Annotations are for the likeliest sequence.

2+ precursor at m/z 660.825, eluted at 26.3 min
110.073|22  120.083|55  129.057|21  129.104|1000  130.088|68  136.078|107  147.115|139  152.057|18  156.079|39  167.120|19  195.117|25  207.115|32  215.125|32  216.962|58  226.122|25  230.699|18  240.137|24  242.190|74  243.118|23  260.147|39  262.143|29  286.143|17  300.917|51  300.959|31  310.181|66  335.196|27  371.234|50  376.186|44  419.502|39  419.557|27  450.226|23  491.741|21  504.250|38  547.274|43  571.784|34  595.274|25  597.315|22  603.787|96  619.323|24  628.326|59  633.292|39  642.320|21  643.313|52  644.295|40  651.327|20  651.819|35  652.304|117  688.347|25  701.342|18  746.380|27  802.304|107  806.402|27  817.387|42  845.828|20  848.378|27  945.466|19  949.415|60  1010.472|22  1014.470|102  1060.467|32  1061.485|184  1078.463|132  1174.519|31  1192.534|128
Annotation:
147.115: y1
262.143: y2
376.186: y3
504.250: y4
633.292: y5
746.380: y6
1061.485: y9
1192.534: y10
260.147: b2
688.347: b6
817.387: b7
1174.519: b10
129.104: y1-H2O
130.088: y1-NH3
243.118: b2-NH3
651.819: prec-H2O++
652.304: prec-NH3++
Possible identities:
#1 KMGEELEQNDK: 90%
Chemical formula: C53H89N15O22S; Intensity explained: 51%; Bond coverage: 8 of 10; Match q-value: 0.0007; Precursor neutral mass: 1319.635 Da; Residues the ladder does not order: G3-E5

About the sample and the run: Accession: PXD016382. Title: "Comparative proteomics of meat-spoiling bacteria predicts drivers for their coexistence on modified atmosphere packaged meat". Sample details: material: bacterial cells; medium: meat simulation medium; time: exponential growth phase. The sample was digested using trypsin. The mass spectrometer used was Q Exactive HF-X, with HCD as the fragmentation method.